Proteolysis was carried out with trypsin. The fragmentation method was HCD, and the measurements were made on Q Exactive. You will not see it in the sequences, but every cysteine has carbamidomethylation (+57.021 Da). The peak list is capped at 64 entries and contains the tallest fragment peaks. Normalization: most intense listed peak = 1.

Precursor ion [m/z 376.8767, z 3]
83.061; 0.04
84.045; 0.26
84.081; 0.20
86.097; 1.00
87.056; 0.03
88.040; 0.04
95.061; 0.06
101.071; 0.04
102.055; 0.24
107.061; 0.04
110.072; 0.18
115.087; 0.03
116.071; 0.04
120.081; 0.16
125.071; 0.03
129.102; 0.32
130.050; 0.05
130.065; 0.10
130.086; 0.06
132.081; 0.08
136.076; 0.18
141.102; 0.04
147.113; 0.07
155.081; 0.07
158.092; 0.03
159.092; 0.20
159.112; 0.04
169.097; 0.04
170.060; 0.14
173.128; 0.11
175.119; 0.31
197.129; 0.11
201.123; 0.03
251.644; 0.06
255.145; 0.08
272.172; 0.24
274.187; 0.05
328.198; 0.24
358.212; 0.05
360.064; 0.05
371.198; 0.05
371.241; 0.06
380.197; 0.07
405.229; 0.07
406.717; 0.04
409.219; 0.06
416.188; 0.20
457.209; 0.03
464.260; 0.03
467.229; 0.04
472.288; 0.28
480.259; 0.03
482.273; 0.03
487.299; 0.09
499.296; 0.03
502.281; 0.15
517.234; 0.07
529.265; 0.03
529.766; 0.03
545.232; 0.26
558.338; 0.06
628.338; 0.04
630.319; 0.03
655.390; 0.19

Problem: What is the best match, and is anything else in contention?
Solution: WSSIPASKPR
Probability correct: 99%
Other candidates: n/a

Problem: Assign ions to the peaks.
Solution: 86.097 imm(L/I) | 175.119 y1 | 272.172 y2 | 328.198 y6²⁺ | 84.081 imm(K-NH3) | 159.092 imm(W) | 655.390 y6 | 487.299 y4 | 255.145 y2-NH3 | 558.338 y5 | 371.198 parent-NH3³⁺ | 158.092 y1-NH3